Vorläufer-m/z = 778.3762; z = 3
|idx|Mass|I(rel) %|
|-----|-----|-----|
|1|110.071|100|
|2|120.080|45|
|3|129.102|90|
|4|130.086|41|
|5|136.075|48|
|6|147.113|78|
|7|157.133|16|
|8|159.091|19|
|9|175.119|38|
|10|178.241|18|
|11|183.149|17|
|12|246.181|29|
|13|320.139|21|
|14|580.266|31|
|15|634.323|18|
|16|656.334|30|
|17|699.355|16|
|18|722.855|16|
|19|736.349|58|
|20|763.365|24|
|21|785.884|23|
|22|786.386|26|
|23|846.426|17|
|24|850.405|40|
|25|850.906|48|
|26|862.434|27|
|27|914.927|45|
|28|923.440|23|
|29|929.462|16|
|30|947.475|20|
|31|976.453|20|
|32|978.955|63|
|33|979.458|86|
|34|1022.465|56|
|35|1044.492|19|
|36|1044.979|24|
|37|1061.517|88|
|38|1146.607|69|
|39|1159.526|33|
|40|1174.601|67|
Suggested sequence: ALRDWGFTNIHC[Carbamidomethyl]VEEQMVK
Conf.: almost certain, 99%
Mods: carbamidomethylation on C12
Formula: C102H157N29O30S2
Calculated monoisotopic mass: 2332.1093 Da
Error: -1.1 ppm
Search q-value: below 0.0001
Precursor neutral mass: 2332.107 Da
Residues the ladder does not order: A1-G6
Fragment matches:
  110.071 immonium H
  120.080 immonium F
  129.102 y1-H2O
  130.086 y1-NH3
  147.113 y1
  157.133 a2
  159.091 immonium W
  246.181 y2
  580.266 y9++
  634.323 y5
  656.334 b11++
  699.355 b6
  736.349 b12++
  763.365 y6
  785.884 b13++
  786.386 b13++ isotope
  846.426 b7
  850.405 b14++
  850.906 b14++ isotope
  862.434 y7
  914.927 b15++
  929.462 b8-H2O
  947.475 b8
  978.955 b16++
  979.458 b16++ isotope
  1022.465 y8
  1061.517 b9
  1146.607 a10
  1159.526 y9
  1174.601 b10

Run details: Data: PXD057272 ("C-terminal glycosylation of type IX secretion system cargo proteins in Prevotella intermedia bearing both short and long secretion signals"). Origin (species): Prevotella intermedia ATCC 25611 = DSM 20706. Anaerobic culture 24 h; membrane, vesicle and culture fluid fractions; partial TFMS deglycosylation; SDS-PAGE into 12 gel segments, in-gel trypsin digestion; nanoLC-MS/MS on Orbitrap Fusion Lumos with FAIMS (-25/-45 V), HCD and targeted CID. Conditions of this sample: strain: ATCC 25611; medium: brain-heart infusion and tryptic soy broth with hemin, vitamin K and cysteine; time: 24 h growth. Proteins were cut into peptides with trypsin. Spectra from Orbitrap Fusion Lumos.